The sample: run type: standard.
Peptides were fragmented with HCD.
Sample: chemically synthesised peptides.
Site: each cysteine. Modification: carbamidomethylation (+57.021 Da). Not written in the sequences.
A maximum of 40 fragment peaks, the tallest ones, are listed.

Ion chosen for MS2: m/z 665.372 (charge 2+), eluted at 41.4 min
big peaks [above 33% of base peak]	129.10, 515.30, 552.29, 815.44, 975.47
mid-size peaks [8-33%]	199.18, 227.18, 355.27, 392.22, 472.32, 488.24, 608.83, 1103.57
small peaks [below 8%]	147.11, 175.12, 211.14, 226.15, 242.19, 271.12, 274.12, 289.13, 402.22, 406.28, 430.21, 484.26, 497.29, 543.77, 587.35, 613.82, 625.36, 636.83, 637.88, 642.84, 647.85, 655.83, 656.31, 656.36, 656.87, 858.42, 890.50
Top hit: LLKCPMDLLAR - 0.99
Chemical formula: C58H104N16O15S2; Monoisotopic mass: 1328.7308 Da; Explained intensity: 78%; Backbone bonds with an ion: 7 of 10; Neutral mass: 1328.729 Da
Explained peaks: y1 175.12, y4 472.32, y5 587.35, y7 815.44, y8 975.47, y8²⁺ 488.24, y9 1103.57, y9²⁺ 552.29, y10²⁺ 608.83, b2 227.18, b3 355.27, b4 515.30, b7 858.42, y9-NH3²⁺ 543.77, b4-H2O 497.29, a2 199.18, precursor-H2O²⁺ 656.36, precursor-NH3²⁺ 656.87, int LK 242.19, int KC 289.13, int LKC 402.22